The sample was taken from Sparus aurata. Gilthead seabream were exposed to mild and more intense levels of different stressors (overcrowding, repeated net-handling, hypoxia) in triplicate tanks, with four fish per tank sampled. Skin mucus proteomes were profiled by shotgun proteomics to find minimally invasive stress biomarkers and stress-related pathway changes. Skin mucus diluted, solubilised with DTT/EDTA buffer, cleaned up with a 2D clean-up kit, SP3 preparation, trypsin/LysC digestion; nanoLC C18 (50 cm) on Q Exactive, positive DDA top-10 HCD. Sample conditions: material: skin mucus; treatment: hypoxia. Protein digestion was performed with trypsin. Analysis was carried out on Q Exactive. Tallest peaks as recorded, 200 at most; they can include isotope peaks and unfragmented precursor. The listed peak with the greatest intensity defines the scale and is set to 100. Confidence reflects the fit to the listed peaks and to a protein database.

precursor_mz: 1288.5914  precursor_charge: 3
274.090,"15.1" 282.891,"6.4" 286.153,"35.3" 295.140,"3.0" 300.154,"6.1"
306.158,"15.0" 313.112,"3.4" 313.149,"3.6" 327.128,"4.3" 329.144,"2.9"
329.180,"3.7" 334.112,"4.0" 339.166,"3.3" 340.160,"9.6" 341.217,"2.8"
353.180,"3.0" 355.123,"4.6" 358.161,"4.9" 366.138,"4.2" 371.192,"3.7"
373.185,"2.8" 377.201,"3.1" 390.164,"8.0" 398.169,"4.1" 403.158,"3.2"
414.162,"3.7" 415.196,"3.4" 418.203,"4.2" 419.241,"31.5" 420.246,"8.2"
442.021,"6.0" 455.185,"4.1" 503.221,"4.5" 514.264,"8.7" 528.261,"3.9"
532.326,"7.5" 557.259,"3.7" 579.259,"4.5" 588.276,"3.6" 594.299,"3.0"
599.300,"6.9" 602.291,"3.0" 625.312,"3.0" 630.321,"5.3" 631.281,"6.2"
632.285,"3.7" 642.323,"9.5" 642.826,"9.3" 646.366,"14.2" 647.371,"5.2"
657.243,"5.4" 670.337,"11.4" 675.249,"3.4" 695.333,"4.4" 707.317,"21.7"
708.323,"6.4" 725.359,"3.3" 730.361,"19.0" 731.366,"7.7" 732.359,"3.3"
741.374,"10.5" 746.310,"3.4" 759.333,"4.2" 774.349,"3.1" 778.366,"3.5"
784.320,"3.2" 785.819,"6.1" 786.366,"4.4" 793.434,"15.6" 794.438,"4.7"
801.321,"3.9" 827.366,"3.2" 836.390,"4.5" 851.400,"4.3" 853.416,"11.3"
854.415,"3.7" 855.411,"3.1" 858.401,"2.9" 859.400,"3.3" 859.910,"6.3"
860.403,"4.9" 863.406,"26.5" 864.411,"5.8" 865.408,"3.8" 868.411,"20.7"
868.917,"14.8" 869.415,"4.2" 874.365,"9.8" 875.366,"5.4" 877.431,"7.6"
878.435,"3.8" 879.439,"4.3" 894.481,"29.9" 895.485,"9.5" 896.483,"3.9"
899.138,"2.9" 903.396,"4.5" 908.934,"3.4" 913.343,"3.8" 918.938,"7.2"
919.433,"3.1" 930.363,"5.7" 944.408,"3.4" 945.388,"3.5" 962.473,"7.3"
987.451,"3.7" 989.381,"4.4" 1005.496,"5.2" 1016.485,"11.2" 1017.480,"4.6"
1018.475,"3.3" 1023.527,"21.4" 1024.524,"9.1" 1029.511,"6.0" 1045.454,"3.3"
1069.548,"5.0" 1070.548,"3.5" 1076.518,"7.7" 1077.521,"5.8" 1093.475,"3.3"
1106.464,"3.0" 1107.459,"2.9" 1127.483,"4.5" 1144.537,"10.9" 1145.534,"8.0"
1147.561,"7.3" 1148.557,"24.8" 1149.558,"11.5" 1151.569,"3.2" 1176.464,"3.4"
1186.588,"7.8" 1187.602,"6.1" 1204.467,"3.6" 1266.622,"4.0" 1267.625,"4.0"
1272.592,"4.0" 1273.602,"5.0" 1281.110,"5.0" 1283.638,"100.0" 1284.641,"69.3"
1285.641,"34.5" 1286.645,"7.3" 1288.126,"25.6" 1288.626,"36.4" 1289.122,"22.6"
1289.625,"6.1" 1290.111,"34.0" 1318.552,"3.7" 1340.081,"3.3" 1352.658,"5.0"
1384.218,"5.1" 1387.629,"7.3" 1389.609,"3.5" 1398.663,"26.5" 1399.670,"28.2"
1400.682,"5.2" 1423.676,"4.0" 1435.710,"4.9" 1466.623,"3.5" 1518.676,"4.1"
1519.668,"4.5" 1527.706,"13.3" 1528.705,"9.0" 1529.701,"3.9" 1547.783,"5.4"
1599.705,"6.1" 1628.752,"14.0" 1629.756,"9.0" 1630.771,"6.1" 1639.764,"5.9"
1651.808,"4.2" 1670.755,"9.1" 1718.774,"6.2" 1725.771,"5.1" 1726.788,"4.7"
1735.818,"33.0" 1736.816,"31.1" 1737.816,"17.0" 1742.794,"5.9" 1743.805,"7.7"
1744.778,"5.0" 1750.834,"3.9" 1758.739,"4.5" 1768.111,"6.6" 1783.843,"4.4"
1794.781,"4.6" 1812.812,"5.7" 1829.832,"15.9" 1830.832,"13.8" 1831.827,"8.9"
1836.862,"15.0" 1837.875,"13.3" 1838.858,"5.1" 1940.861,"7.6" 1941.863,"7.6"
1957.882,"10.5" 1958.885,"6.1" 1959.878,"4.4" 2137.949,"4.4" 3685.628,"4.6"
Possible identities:
* VWLDPNQYQQDMTSSIQSNTEDPYETFNIIMR: high
Error: +1.8 ppm; Share of listed intensity explained: 47%; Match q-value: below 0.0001; Protein match: RNA helicase aquarius (AQR, A0A671V0T6); Residues the ladder does not order: V1-W2, L3-D4, P5-N6, M12-I16, M31-R32
Peak identities: 1283.638 = y10+, 1284.641 = y10+ M+1, 286.153 = b2+, 1285.641 = y10+ M+2, 419.241 = y3+, 894.481 = y7+, 1399.670 = y11+ M+1, 1398.663 = y11+, 1023.527 = y8+, 1829.832 = y15+, 793.434 = y6+, 306.158 = y2+, 646.366 = y5+, 1628.752 = y13+, 1830.832 = y15+ M+1, 1527.706 = y12+, 853.416 = b7+, 1016.485 = b8+, 1144.537 = b9+, 1957.882 = y16+, 340.160 = internal-PNQ, 642.323 = y10++, 895.485 = y7+ M+1, 642.826 = y10++ M+1, 1024.524 = y8+ M+1, 1629.756 = y13+ M+1, 1528.705 = y12+ M+1, 1831.827 = y15+ M+2, 514.264 = b4+, 420.246 = y3+ M+1, 390.164 = internal-PYE, 1145.534 = b9+ M+1, 1186.588 = y9+, 1743.805 = y14+ M+1, 1941.863 = y16-NH3+ M+1, 1940.861 = y16-NH3+, 532.326 = y4+, 1387.629 = b11+, 1286.645 = y10+ M+3, 631.281 = internal-PNQYQ, 1630.771 = y13+ M+2, 1958.885 = y16+ M+1, 1742.794 = y14+, 1812.812 = y15-NH3+, 1400.682 = y11+ M+2, 647.371 = y5+ M+1, 1725.771 = y14-NH3+, 1273.602 = b10+ M+1, 794.438 = y6+ M+1, 1726.788 = y14-NH3+ M+1, 1017.480 = b8+ M+1, 836.390 = b7-NH3+, 503.221 = internal-PNQY, 1959.878 = y16+ M+2, 327.128 = internal-DPN, 759.333 = internal-PNQYQQ, 455.185 = internal-DPNQ, 1267.625 = y10-NH3+ M+1, 1272.592 = b10+, 1266.622 = y10-NH3+, 896.483 = y7+ M+2, 1529.701 = y12+ M+2, 632.285 = internal-PNQYQ M+1, 854.415 = b7+ M+1, 329.180 = internal-SIQ, 415.196 = internal-WLD, 725.359 = b6+, 1018.475 = b8+ M+2, 855.411 = b7+ M+2, 341.217 = internal-NII
Probably mixed in: AVELDAAASQLNSNDAFVLVTPGGTFQWVGVGASDTEK [z=3] - 300.154 = b3+, 377.201 = y3+, 528.261 = b5+, 579.259 = y5+, 599.300 = b6+, 670.337 = b7+, 707.317 = y7+, 741.374 = b8+, 863.406 = y9+, 962.473 = y10+, 1069.548 = b11+, 1148.557 = y11+, 1423.676 = y13+, 1735.818 = y17+, 1836.862 = y18+